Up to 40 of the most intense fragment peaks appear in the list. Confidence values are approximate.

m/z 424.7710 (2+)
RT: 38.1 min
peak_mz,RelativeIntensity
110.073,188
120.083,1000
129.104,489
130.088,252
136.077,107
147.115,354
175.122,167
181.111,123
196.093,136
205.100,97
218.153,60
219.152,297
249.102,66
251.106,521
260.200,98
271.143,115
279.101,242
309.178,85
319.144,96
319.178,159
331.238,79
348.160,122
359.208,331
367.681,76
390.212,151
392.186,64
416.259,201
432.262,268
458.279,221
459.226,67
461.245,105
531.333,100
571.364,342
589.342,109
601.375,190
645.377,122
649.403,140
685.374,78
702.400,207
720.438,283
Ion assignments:
147.115 → y1 +K
260.200 → y2 +I
649.403 → y5 +FEL
720.438 → y6 +A
589.342 → b5
129.104 → y1-H2O
130.088 → y1-NH3
459.226 → b4-NH3
416.259 → prec-NH3 2+
348.160 → internal-AFE
461.245 → internal-AFEL
120.083 → Imm-F
Likeliest peptide: KAFELIK, 98%
Matched intensity: 41% | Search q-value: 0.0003 | Residues the ladder does not order: F3-L5
Looks chimeric with: FGNVLGSR, charge 2, m/z 425.24; its peaks: y1 175.122, b2 205.100, b3 319.144, y3 319.178, y4 432.262, y5 531.333, y6 645.377, y7 702.400

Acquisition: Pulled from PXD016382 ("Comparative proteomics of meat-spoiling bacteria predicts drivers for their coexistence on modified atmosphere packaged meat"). Conditions of this sample: material: bacterial cells; medium: meat simulation medium; time: exponential growth phase. The peptides come from proteins digested with trypsin. Instrument = Q Exactive HF-X; fragmentation = HCD.